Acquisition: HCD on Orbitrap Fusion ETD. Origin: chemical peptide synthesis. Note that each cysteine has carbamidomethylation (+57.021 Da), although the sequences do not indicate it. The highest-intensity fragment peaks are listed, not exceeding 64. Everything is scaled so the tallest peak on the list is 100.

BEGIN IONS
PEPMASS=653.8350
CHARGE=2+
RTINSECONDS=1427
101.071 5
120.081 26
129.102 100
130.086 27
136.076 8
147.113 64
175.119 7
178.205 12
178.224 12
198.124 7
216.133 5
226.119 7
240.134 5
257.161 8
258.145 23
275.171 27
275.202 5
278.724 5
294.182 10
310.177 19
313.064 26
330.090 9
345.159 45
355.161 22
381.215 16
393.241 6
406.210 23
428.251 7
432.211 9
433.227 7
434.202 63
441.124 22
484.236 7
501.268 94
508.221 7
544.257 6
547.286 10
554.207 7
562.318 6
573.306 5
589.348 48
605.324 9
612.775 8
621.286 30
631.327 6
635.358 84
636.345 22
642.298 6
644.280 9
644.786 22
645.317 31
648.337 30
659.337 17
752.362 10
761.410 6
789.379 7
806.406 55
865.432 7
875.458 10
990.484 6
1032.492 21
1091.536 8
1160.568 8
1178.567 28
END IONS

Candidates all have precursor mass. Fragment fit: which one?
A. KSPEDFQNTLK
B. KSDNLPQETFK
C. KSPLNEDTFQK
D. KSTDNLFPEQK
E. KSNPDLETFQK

Option D. How many b and y ions does each candidate match? 7 for A, 6 for B, 7 for C, 16 for D and 7 for E.

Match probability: 99%
What each peak is: 129.102 is y1-H2O | 501.268 is y4 | 147.113 is y1 | 806.406 is b7 | 645.317 is parent-NH3++ | 648.337 is y5 | 1178.567 is y10 | 275.171 is y2 | 130.086 is y1-NH3 | 120.081 is F immonium | 258.145 is y2-NH3 | 355.161 is int PEQ | 1032.492 is b9 | 659.337 is b6 | 381.215 is y6++ | 875.458 is y7 | 432.211 is b4 | 1160.568 is b10 | 1091.536 is y9 | 257.161 is y2-H2O | 789.379 is b7-NH3 | 484.236 is y4-NH3 | 198.124 is b2-H2O | 761.410 is y6 | 642.298 is b6-NH3 | 990.484 is y8 | 101.071 is Q immonium | 216.133 is b2